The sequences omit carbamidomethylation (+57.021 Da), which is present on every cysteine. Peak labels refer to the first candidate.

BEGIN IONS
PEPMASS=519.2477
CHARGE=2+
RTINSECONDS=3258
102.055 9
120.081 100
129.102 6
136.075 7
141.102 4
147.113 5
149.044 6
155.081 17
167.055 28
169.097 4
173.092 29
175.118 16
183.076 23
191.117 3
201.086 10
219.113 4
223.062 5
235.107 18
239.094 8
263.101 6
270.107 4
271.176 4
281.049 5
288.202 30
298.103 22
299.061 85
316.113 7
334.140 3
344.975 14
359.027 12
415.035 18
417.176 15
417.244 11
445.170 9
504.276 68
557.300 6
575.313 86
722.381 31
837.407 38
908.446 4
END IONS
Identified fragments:
  175.118 y1 +R
  288.202 y2 +L
  417.244 y3 +E
  504.276 y4 +S
  575.313 y5 +A
  722.381 y6 +F
  837.407 y7 +D
  908.446 y8 +A
  201.086 b2 +EA
  316.113 b3 +D
  271.176 y2-NH3
  557.300 y5-H2O
  183.076 b2-H2O
  298.103 b3-H2O
  445.170 b4-H2O
  102.055 a1
  173.092 a2
  191.117 int. FA-CO
  219.113 int. FA
  235.107 int. DF-CO
  263.101 int. DF
  334.140 int. ADF
  120.081 imm. F
Best candidate: EADFASELR - 99%
Mods: none
Calculated mass: 1036.4825 Da
Cleavages seen: 8 of 8
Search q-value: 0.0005
Observed mass: 1036.481 Da

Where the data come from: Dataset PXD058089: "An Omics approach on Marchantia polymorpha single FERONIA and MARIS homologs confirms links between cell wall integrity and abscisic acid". Sample species: Marchantia polymorpha. Conditions of this sample: run type: fraction series; material: thallus with rhizoids; pooled conditions: Tak-1, Tak-2, Mpfer-1, Mpmri-1; extract: strong cation exchange fractionation; fraction: SCX fraction 5. Protease: trypsin. The instrument was Q Exactive Plus, and the fragmentation method was HCD.